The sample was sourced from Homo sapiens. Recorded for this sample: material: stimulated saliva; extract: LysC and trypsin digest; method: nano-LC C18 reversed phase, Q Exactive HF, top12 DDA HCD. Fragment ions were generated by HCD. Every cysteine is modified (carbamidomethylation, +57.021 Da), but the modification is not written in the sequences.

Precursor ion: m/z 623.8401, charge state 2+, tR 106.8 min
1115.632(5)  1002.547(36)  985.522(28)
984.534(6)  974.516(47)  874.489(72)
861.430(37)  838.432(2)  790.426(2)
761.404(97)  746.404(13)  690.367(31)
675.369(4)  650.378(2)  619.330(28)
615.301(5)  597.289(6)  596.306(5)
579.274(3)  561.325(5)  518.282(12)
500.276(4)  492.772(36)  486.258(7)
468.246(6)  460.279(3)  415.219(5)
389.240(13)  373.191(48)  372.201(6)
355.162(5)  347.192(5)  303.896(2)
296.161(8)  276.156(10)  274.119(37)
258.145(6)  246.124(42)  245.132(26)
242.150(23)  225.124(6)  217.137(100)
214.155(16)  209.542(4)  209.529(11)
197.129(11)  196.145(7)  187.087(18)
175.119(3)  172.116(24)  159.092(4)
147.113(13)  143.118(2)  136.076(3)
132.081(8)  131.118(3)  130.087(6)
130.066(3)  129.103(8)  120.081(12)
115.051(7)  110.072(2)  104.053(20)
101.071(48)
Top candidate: MLQIAATELEK
Est. probability: 0.99
Elemental formula: C54H95N13O18S | Calculated mass: 1245.6639 Da | Precursor mass error: +1.4 ppm | Backbone bonds with an ion: 10 of 10 | Taxon: Homo sapiens | Neutral mass: 1245.666 Da | Stretches of unproven order: none
Annotated peaks: a2+ (217.137), y7+ (761.404), y8+ (874.489), imm(Q) (101.071), b3+ (373.191), y9-H2O++ (492.772), y9+ (1002.547), y6+ (690.367), y5+ (619.330), y9-NH3+ (985.522), b2+ (245.132), LQ internal (242.150), imm(M) (104.053), LQ-CO internal (214.155), y1+ (147.113), y3+ (389.240), y4+ (518.282), y2+ (276.156), y1-H2O+ (129.103), y9-H2O+ (984.534), y7-H2O++ (372.201), y2-H2O+ (258.145), y1-NH3+ (130.087), y10+ (1115.632), ATEL internal (415.219), y4-H2O+ (500.276)